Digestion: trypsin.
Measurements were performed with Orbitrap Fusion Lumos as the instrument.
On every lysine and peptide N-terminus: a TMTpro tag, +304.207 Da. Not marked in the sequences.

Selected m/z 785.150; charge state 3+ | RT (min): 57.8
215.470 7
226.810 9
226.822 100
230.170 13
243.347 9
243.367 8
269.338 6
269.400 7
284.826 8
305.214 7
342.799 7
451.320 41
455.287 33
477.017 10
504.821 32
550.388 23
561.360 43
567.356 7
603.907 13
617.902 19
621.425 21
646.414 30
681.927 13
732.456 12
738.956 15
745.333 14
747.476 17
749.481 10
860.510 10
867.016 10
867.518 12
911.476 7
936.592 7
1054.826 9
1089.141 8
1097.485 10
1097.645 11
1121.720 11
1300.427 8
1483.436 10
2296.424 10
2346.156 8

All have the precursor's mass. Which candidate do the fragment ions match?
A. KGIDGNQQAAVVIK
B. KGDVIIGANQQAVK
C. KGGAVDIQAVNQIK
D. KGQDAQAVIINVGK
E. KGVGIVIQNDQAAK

Pick B, KGDVIIGANQQAVK.

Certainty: 0.99
Explained peaks: 305.214 (intact tag), 451.320 (y1), 455.287 (b3^2), 504.821 (b4^2), 550.388 (y2), 561.360 (b5^2), 617.902 (b6^2), 621.425 (y3), 646.414 (b7^2), 681.927 (b8^2), 732.456 (y4-NH3), 738.956 (b9^2), 749.481 (y4), 860.510 (y5-NH3), 867.016 (b11^2), 867.518 (b11^2 13C), 1121.720 (b5)